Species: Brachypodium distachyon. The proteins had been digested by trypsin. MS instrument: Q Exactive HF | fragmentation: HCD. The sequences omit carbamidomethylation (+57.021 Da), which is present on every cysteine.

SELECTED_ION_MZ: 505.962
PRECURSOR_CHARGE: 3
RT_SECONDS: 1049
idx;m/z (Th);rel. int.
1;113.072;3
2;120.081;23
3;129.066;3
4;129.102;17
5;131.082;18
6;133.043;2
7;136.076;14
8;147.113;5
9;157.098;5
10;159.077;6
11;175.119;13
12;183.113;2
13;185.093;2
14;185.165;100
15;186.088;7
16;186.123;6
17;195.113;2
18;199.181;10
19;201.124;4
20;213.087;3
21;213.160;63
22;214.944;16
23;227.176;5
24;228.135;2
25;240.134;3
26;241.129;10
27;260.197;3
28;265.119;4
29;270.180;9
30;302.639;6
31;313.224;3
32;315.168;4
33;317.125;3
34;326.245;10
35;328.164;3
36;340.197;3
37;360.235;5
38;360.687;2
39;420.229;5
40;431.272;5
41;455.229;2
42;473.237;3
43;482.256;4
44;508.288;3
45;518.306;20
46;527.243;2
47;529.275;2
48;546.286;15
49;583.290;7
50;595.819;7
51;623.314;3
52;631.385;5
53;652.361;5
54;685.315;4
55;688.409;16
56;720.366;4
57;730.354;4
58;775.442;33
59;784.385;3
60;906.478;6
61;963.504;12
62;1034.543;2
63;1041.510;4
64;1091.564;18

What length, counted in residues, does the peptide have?
Number of residues: 16.

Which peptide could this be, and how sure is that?
VIIVGAGMSGISAGKR
Estimated confidence: very strong, 99%

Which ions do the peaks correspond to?
internal GA at 129.066 | internal VG-CO at 129.102 | internal SA-CO at 131.082 | internal VG at 157.098 | internal SA at 159.077 | y1 at 175.119 | internal IS-H2O at 183.113 | a2 at 185.165 | internal GAG at 186.088 | internal GK at 186.123 | internal II-CO at 199.181 | internal IS at 201.124 | b2 at 213.160 | internal II at 227.176 | internal VGA at 228.135 | internal IVG at 270.180 | internal GAGM at 317.125 | b3 at 326.245 | y3 at 360.235 | y4 at 431.272 | y10++ at 482.256 | y5 at 518.306 | y12++ at 546.286 | y13++ at 595.819 | y6 at 631.385 | y14++ at 652.361 | y7 at 688.409 | y8 at 775.442 | y9 at 906.478 | y10 at 963.504 | y11 at 1034.543 | y12 at 1091.564